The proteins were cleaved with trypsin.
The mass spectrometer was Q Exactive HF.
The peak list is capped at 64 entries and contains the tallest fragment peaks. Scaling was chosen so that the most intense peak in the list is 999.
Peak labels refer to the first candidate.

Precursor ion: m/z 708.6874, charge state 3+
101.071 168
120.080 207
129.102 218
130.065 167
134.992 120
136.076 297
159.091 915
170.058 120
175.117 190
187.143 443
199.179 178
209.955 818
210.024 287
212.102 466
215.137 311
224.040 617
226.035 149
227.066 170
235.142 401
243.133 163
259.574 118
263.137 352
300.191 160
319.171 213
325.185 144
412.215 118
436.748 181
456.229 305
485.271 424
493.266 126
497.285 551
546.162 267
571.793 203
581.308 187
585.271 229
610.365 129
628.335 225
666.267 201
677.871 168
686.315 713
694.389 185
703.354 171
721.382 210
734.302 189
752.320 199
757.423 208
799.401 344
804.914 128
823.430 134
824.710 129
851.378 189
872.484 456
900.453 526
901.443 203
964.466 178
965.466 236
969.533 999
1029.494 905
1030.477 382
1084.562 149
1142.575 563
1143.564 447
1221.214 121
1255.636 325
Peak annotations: {"175.117": "y_1", "319.171": "y_3", "456.229": "y_4", "585.271": "y_5", "686.315": "y_6", "799.401": "y_7", "900.453": "y_8", "1029.494": "y_9", "1142.575": "y_10", "571.793": "y_10(2+)", "628.335": "y_11(2+)", "677.871": "y_12(2+)", "721.382": "y_13(2+)", "227.066": "b_2-NH3", "666.267": "b_6-NH3", "752.320": "b_7-H2O", "851.378": "b_8-H2O", "964.466": "b_9-H2O", "965.466": "b_9-NH3", "101.071": "a_1", "300.191": "internal-LSV", "325.185": "internal-PNL", "412.215": "internal-PNLS"}
Hits:
* QDDPNLSVIIETLTEHGSR (0.99)
PTMs: none
Precursor error: -4.3 ppm
Measured neutral mass: 2123.040 Da